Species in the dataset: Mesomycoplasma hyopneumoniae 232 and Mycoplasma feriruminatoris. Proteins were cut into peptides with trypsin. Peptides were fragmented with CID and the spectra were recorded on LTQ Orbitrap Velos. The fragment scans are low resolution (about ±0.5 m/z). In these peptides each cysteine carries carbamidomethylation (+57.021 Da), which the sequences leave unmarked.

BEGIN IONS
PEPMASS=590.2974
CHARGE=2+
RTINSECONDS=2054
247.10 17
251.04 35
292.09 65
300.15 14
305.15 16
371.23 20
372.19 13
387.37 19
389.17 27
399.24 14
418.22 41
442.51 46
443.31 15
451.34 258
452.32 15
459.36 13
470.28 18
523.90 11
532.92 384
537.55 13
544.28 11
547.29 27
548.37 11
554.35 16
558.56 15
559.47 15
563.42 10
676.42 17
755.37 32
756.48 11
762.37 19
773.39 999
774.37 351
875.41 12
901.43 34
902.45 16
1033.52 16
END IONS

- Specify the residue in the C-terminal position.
  Residue: lysine (K).

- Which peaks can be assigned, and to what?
  418.22 [y4], 547.29 [y5], 773.39 [y7], 901.43 [y8], 451.34 [y8²⁺], 532.92 [y9²⁺], 875.41 [b7], 755.37 [y7-H2O], 389.17 [b3-H2O], 251.04 [a2], 548.37 [y5 M+1], 756.48 [y7-H2O M+1], 774.37 [y7 M+1], 902.45 [y8 M+1]

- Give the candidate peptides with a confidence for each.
    DYKPEEISAK [0.99]

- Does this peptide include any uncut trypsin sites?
  No.

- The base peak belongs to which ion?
  The peak at m/z 773.39 is y7: the last 7 residues (PEEISAK), charge 1+.

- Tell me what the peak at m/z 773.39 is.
  Identity of m/z 773.39: y7 - the last 7 residues (PEEISAK), charge 1+.